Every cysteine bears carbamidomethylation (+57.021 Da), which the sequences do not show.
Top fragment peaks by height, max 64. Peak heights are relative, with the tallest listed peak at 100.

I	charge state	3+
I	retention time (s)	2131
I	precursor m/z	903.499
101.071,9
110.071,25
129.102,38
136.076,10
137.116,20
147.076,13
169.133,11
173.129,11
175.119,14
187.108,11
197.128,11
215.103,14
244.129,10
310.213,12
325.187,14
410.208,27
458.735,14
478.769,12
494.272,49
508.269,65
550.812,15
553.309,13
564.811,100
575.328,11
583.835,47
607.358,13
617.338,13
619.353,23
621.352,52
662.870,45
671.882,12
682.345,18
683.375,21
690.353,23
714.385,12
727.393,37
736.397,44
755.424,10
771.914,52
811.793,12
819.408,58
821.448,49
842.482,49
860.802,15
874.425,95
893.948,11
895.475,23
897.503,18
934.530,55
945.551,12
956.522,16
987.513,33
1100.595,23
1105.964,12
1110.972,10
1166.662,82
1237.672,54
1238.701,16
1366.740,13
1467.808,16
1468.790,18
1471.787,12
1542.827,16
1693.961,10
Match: RVAPEEHPVLLTEAPLNPKANREK, 0.99
Mods: none
Formula: C119H198N36O36
Theoretical neutral mass: 2707.4769 Da
Bond coverage: 13 of 23
Residues the ladder does not order: R1-E5, P15-L16, P18-K19, A20-K24
Peak annotations: y5 (617.338), y7 (842.482), y8 (956.522), y8++ (478.769), y10 (1166.662), y10++ (583.835), y11++ (619.353), y12 (1366.740), y15 (1693.961), y17++ (945.551), b5 (553.309), b6 (682.345), b7 (819.408), b7++ (410.208), b8++ (458.735), b9++ (508.269), b10++ (564.811), b11++ (621.352), b12++ (671.882), b13 (1471.787), b13++ (736.397), b14 (1542.827), b14++ (771.914), y1-H2O (129.102), b12-H2O++ (662.870), b13-H2O++ (727.393), precursor-H2O+++ (897.503), int(PV-CO) (169.133), int(PV) (197.128), int(PVL) (310.213), int(PLN) (325.187), immonium H (110.071)
Another precursor seems to contribute: DVLDKHLIPAANTGESK (2+), giving b2 (215.103), b7 (821.448), y9 (874.425), b8 (934.530), y10 (987.513), y11 (1100.595)

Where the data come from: The sample originates from Homo sapiens. Conditions of this sample: material: cell lysate; method: SILAC, Q Exactive; silac pair: MCF-10A vs MCF-7. MS2 fragmentation method: HCD.